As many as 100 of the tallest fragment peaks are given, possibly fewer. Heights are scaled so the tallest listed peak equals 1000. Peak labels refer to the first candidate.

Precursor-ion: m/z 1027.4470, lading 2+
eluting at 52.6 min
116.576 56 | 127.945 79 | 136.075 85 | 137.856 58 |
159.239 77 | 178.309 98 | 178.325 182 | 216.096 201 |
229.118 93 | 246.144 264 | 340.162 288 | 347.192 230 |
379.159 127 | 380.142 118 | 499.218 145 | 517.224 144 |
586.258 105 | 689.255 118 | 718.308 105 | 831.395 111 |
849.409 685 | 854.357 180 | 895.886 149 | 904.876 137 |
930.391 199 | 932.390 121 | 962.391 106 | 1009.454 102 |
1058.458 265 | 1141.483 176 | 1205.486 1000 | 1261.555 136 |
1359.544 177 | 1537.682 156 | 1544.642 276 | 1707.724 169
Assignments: y2 +NL = 246.144, y3 +T = 347.192, y8 = 849.409, y11 +HQM(ox) = 1261.555, y13 +FE = 1537.682, b6 = 517.224, b9 +FEH = 930.391, b10 +Q = 1058.458, b11 +M(ox) = 1205.486, b13 +PG = 1359.544, b15 +GQ = 1544.642, b16 +Y = 1707.724, b16^2+ = 854.357, b17^2+ +T = 904.876, y2-NH3 = 229.118, y8-H2O = 831.395, b6-H2O = 499.218, b11-CH4SO = 1141.483, b17-H2O^2+ = 895.886, int TN = 216.096, int PGGQ = 340.162, int YTN = 379.159, imm(Y) = 136.075
Call: ASDSGVFEHQM(ox)PGGQYTNL - near certain
Modifications: oxidation on M11; Chemical formula: C87H128N24O32S; Precursor error: -2.6 ppm; Share of listed intensity explained: 80%; Bond coverage: 9 of 18; Specificity: one end was not made by the enzyme

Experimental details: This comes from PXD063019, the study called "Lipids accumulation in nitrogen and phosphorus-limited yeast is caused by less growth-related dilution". Species in the dataset: Yarrowia lipolytica and Rhodotorula toruloides. Experimental condition: strain: IFO0880; material: cells; method: label-free data-dependent acquisition, Orbitrap Fusion Lumos. The sample was digested using trypsin. The spectra were recorded with HCD fragmentation.